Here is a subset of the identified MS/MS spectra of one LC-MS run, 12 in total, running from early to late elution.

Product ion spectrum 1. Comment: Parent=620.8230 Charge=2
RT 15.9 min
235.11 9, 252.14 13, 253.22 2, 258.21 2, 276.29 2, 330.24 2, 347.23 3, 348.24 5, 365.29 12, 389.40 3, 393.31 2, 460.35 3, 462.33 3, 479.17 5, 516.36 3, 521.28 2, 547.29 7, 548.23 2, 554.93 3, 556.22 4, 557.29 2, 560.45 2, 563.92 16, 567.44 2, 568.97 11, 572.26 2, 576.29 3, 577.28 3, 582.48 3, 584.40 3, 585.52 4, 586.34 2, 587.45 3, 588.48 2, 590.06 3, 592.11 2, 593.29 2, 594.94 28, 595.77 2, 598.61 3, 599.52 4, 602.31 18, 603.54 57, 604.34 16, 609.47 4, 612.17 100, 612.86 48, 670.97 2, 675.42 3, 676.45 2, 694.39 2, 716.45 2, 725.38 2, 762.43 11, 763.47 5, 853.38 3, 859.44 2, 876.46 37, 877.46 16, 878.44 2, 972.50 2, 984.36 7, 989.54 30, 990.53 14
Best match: NHLNSQSALTR
Certainty: very high
Competing matches: none in contention
Molecular formula: C50H85N19O18; Backbone bonds with an ion: 8 of 10; Precursor neutral mass: 1239.631 Da; Order not fixed by the main ion series: L9-R11
Fragment matches: b2-NH3 235.11, b2 252.14, b3-H2O 347.23, b3-NH3 348.24, b3 365.29, y3 389.40, y4 460.35, b4-NH3 462.33, b4 479.17, y5 547.29, y10 2+ 563.92, precursor-H2O 2+ 612.17, y6 675.42, y7 762.43, y8 876.46, y8 isotope 877.46, y9 989.54, y9 isotope 990.53

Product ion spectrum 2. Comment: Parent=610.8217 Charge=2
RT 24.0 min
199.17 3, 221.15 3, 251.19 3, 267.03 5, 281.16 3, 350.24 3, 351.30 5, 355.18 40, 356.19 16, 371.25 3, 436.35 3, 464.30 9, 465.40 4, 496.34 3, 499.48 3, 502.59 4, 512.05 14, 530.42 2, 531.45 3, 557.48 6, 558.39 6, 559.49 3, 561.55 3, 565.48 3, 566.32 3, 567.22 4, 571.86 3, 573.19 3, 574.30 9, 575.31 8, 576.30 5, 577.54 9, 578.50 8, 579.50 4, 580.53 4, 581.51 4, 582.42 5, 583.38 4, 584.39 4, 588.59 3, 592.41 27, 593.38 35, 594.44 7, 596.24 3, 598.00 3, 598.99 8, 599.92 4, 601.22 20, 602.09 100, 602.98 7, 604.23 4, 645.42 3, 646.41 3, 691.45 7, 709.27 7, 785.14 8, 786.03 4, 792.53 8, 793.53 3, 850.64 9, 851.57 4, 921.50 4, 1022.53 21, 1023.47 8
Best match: VVTETVQTSEK
Certainty: very high
Competing matches: none in contention
Molecular formula: C51H89N13O21; Backbone bonds with an ion: 6 of 10; Precursor neutral mass: 1219.629 Da; Order not fixed by the main ion series: T8-K11
Fragment matches: b2 199.17, y4 464.30, y9 2+ 512.05, b5 530.42, y5-H2O 574.30, y5 592.41, precursor-H2O 2+ 602.09, y6 691.45, y7 792.53, y7 isotope 793.53, y8 921.50, y9 1022.53, y9 isotope 1023.47

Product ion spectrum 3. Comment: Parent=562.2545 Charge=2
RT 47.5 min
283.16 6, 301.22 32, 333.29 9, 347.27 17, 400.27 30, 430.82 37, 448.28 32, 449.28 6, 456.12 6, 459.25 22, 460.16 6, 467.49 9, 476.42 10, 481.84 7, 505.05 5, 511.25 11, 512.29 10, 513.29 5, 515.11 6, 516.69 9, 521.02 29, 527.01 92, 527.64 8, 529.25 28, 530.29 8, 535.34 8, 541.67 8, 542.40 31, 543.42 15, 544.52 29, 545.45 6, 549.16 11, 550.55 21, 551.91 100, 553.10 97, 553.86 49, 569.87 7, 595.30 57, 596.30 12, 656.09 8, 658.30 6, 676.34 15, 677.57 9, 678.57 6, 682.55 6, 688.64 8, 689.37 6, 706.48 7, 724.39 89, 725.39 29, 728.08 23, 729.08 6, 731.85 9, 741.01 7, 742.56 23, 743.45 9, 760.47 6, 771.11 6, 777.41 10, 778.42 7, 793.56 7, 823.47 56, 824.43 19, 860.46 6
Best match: DGQVEFTGDR
Certainty: very high
Competing matches: none in contention
Molecular formula: C46H70N14O19; Backbone bonds with an ion: 6 of 9; Precursor neutral mass: 1122.494 Da; Order not fixed by the main ion series: D1-G2, G8-R10
Fragment matches: b3-H2O 283.16, b3 301.22, y3 347.27, b4 400.27, y4 448.28, y4 isotope 449.28, y8 2+ 476.42, b5-H2O 511.25, b5 529.25, b5 isotope 530.29, y5 595.30, y5 isotope 596.30, b6-H2O 658.30, b6 676.34, y6 724.39, y6 isotope 725.39, b7 777.41, y7 823.47, y7 isotope 824.43

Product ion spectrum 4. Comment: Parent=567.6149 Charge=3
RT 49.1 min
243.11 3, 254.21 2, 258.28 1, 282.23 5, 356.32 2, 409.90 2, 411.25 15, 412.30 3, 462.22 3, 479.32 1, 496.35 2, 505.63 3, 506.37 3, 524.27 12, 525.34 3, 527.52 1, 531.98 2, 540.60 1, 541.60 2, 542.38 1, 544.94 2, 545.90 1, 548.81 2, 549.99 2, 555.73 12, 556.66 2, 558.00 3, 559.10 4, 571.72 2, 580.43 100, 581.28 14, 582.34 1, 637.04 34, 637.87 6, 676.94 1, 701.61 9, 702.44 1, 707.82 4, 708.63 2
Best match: EGLELPEDEEEKKR
Certainty: high
Competing matches: none in contention
Molecular formula: C71H117N19O29; Backbone bonds with an ion: 4 of 13; Precursor neutral mass: 1699.823 Da; Order not fixed by the main ion series: E1-L3, E7-R14
Fragment matches: b3-H2O 282.23, b4-H2O 411.25, b4-H2O isotope 412.30, b5-H2O 524.27, b5-H2O isotope 525.34, y8 2+ 531.98, y9 2+ 580.43, y10 2+ 637.04, y11 2+ 701.61

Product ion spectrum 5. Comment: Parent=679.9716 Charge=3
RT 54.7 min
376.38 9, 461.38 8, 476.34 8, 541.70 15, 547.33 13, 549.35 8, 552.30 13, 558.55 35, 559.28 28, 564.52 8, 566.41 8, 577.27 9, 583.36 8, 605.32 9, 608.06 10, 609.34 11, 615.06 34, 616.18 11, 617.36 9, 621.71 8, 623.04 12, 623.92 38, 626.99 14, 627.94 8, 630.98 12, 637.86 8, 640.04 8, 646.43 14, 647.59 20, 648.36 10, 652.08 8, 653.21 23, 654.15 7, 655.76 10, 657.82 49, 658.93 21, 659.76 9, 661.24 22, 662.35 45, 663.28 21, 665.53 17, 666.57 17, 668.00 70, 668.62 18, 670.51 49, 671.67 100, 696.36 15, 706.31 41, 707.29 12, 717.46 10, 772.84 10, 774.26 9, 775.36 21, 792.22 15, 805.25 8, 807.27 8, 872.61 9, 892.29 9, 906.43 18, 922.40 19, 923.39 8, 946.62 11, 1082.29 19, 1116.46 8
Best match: QSEGSSDTPQESVTETVEK
Certainty: high
Competing matches: none in contention
Molecular formula: C81H132N22O39; Backbone bonds with an ion: 6 of 18; Precursor neutral mass: 2036.893 Da; Order not fixed by the main ion series: Q1-T8, P9-E11, T16-K19
Fragment matches: y4 476.34, y5 605.32, y11 2+ 623.92, b13-H2O 2+ 657.82, y6 706.31, y6 isotope 707.29, b14 2+ 717.46, b8-H2O 774.26, y14 2+ or b8-NH3 775.36, b8 792.22, y7 805.25, y8 892.29, b18 2+ or y18-H2O 2+ 946.62

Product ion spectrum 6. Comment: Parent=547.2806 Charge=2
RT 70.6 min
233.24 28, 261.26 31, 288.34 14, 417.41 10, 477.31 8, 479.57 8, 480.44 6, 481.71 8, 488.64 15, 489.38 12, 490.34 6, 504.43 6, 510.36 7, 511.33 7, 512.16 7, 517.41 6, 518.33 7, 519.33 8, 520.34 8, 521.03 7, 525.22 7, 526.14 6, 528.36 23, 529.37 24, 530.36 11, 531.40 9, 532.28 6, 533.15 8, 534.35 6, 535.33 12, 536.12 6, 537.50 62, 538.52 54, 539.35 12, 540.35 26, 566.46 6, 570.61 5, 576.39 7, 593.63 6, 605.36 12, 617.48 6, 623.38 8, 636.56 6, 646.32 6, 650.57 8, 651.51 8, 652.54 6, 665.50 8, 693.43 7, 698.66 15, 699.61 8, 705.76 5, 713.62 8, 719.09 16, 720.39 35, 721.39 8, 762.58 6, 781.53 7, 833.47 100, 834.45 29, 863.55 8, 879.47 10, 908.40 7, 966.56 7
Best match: FLLDQTDNK
Certainty: very high
Competing matches: none in contention
Molecular formula: C48H76N12O17; Backbone bonds with an ion: 4 of 8; Precursor neutral mass: 1092.547 Da; Order not fixed by the main ion series: F1-L2, T6-K9
Fragment matches: a2 233.24, y2 or b2 261.26, y7 2+ 417.41, y4 477.31, b4 489.38, y5 605.36, b5 617.48, y6 720.39, y6 isotope 721.39, y7 833.47, y7 isotope 834.45

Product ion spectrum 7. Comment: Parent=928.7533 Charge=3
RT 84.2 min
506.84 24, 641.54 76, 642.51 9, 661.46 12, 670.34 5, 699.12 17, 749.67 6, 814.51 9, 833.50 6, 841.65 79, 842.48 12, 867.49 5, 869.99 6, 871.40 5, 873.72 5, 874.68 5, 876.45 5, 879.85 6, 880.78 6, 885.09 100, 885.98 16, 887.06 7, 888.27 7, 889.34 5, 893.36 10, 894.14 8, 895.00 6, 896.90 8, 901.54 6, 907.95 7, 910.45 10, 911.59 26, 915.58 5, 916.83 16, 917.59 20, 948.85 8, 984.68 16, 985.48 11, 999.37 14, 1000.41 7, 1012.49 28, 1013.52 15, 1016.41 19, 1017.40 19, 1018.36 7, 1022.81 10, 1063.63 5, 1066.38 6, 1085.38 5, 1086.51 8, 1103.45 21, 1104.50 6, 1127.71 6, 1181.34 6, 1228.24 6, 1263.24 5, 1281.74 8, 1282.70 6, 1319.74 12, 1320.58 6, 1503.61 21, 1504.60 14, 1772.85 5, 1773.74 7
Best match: FYNNDSFQSPSTDPGDPQQQEAALK
Certainty: high
Competing matches: none in contention
Molecular formula: C120H174N32O45; Backbone bonds with an ion: 11 of 24; Precursor neutral mass: 2783.238 Da; Order not fixed by the main ion series: F1-S6, P10-S11, P14-D16, Q20-A23, L24-K25
Fragment matches: y9 2+ 506.84, y12 2+ 641.54, y13 2+ 699.12, y14 2+ 749.67, y16 2+ 841.65, b7-NH3 871.40, y17 2+ 885.09, y8 915.58, y18 2+ 948.85, b18 2+ or b8-NH3 999.37, y9 1012.49, y9 isotope 1013.52, b8 1016.41, y19 2+ 1022.81, b19 2+ 1063.63, b9-H2O 1085.38, b9-NH3 1086.51, b9 1103.45, b9 isotope 1104.50, b23 2+ 1263.24, y12 1281.74, y12 isotope 1282.70, b13 1503.61, b13 isotope 1504.60, b16 1772.85

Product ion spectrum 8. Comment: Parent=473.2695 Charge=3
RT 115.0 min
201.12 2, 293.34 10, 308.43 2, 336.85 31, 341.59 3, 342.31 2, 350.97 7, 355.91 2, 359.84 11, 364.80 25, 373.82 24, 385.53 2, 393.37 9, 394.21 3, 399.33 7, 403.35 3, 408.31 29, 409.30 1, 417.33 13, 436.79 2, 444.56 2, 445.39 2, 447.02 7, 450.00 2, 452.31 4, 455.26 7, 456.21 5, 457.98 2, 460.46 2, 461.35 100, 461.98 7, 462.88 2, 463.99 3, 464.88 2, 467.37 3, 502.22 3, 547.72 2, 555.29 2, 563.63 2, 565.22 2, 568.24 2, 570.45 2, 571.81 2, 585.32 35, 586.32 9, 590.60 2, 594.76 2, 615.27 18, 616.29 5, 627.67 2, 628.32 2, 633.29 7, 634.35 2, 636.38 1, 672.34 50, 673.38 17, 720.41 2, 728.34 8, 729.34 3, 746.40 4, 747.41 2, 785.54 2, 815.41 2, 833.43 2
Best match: EKFDLLSPDILK
Certainty: high
Competing matches: none in contention
Molecular formula: C66H108N14O20; Backbone bonds with an ion: 3 of 11; Precursor neutral mass: 1416.787 Da; Order not fixed by the main ion series: E1-L5, P8-K12
Fragment matches: y5 2+ 293.34, y6 2+ 336.85, b6-H2O 2+ 364.80, b6 2+ 373.82, y7 2+ 393.37, b7-H2O 2+ 408.31, b7 2+ 417.33, precursor-H2O 3+ 467.37, b4-H2O 502.22, y5 585.32, y5 isotope 586.32, b5-H2O 615.27, b5 633.29, b5 isotope 634.35, y6 672.34, y6 isotope 673.38, b6-H2O 728.34, b6-H2O isotope 729.34, b6 746.40, b6 isotope 747.41, y7 785.54

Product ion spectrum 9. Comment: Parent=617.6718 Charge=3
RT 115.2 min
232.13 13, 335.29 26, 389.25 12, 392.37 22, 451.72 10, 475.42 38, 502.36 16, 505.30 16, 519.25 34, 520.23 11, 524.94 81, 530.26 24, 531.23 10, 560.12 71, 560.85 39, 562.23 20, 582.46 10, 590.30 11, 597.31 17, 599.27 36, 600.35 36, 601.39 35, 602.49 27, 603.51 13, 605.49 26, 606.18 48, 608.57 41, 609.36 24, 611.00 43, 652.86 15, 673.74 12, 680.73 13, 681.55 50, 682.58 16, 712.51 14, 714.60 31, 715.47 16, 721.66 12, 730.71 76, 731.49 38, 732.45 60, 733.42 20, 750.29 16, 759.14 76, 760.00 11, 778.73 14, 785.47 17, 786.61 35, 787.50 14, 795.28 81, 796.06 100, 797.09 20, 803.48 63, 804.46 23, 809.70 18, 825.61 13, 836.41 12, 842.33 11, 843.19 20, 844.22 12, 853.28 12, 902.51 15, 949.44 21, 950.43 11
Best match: KADGFPGYLVAINLGTSK
Certainty: very high
Competing matches: none in contention
Molecular formula: C85H135N21O25; Backbone bonds with an ion: 9 of 17; Precursor neutral mass: 1849.994 Da; Order not fixed by the main ion series: K1-F5, P6-Y8, I12-N13, S17-K18
Fragment matches: y3 335.29, y4 392.37, y9 2+ 451.72, b9 2+ 475.42, y5 505.30, b5 519.25, b5 isotope 520.23, b10 2+ 524.94, b11 2+ 560.12, b14 2+ 730.71, y7 732.45, y7 isotope 733.42, b15 2+ 759.14, y8-H2O 785.47, y8 803.48, y8 isotope 804.46, b16 2+ 809.70, b8 836.41, b17 2+ or y17-H2O 2+ 853.28, y9 902.51, b9 949.44, b9 isotope 950.43

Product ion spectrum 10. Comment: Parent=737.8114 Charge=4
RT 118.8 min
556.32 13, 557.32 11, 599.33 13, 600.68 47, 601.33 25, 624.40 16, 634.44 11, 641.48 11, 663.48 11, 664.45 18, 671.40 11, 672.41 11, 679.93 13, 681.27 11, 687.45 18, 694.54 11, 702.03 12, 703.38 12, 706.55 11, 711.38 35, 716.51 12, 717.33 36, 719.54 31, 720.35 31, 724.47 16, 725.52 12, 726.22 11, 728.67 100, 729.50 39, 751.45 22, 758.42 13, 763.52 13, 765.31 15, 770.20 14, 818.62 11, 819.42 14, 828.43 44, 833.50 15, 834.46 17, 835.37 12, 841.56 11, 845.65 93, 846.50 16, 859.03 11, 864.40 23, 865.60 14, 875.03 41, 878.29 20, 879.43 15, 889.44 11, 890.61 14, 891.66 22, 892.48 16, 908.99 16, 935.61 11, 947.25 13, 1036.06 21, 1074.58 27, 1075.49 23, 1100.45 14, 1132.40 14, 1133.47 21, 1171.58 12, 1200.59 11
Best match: KPDDWDDEMDGEWEPPQIDNPEYK
Certainty: high
Competing matches: none in contention
Molecular formula: C129H178N30O48S; Backbone bonds with an ion: 5 of 23; Precursor neutral mass: 2947.216 Da; Order not fixed by the main ion series: K1-M9, D10-E12, W13-E14, P15-Q17, D19-K24
Fragment matches: b10 2+ or b5-H2O 624.40, b12 2+ 717.33, y12 2+ 758.42, y6 765.31, b14 2+ 875.03, y7 878.29, y15 2+ 908.99, b17 2+ 1036.06, b9 1132.40, y10 1200.59

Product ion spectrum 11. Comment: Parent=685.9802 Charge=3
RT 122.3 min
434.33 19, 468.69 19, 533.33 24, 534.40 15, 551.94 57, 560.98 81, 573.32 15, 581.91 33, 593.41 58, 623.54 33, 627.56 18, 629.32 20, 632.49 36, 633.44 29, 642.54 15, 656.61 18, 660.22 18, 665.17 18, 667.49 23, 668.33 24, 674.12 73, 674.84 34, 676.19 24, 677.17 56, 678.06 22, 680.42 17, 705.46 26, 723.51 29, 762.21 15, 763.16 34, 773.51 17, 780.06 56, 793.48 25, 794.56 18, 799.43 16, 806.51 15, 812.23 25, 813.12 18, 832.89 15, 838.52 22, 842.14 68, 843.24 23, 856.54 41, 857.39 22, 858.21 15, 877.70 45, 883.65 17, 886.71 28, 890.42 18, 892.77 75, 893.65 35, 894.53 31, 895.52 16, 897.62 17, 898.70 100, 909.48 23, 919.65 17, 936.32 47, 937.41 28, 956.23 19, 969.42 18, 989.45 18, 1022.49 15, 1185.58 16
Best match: MSC[+57.0215]GHFTDPETLFVWTK
Certainty: very high
Competing matches: none in contention
Molecular formula: C93H134N22O27S2; Backbone bonds with an ion: 8 of 16; Precursor neutral mass: 2054.919 Da; Order not fixed by the main ion series: C3-D8, P9-E10, W15-K17
Fragment matches: y3 434.33, b8 2+ 468.69, y4 533.33, y9 2+ 560.98, b10 2+ 581.91, b11 2+ 632.49, y16 3+ 642.54, y5 680.42, b13 2+ 762.21, y6 793.48, b14 2+ 812.23, y15 2+ 919.65, b8 936.32, b8 isotope 937.41

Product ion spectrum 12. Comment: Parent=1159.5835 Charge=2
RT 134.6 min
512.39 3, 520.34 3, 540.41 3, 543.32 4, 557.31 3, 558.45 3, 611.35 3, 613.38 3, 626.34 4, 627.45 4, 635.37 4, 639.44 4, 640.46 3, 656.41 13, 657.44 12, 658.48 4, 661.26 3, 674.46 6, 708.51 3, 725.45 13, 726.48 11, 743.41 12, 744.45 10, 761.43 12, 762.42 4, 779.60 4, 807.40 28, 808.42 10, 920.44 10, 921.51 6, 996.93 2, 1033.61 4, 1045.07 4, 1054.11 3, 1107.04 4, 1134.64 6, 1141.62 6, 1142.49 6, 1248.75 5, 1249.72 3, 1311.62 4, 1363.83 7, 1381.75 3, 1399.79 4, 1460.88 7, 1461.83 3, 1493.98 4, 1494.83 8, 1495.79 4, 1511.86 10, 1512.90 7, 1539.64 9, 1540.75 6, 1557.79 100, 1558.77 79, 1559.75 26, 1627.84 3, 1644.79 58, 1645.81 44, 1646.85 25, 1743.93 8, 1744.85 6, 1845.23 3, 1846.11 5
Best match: VLNFTVSPPDNTLIGDDMEIK
Certainty: very high
Competing matches: none in contention
Molecular formula: C102H164N24O35S; Backbone bonds with an ion: 12 of 20; Precursor neutral mass: 2317.152 Da; Order not fixed by the main ion series: V1-T5, G15-D16, M18-K21
Fragment matches: y4 520.34, b5-H2O 557.31, y5 635.37, b6-H2O 656.41, b6 674.46, b7-H2O 743.41, b7 761.43, b7 isotope 762.42, y14 2+ 779.60, y7 807.40, y7 isotope 808.42, y8 920.44, y8 isotope 921.51, y9 1033.61, y10 1134.64, y11 1248.75, y11 isotope 1249.72, y12 1363.83, b13-NH3 1381.75, y13 1460.88, y13 isotope 1461.83, b14-H2O 1493.98, b14-NH3 1494.83, b14-NH3 isotope 1495.79, b14 1511.86, b14 isotope 1512.90, y14 1557.79, y14 isotope 1558.77, y15-NH3 1627.84, y15 1644.79, y15 isotope 1645.81, y16 1743.93, y16 isotope 1744.85

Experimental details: The sample was taken from Magallana gigas. Experimental condition: material: gill mitochondria; extract: phosphoprotein-enriched mitochondrial proteins. The peptides result from digestion with trypsin. Frag. method: CID. The fragment scans are low resolution (about ±0.5 m/z).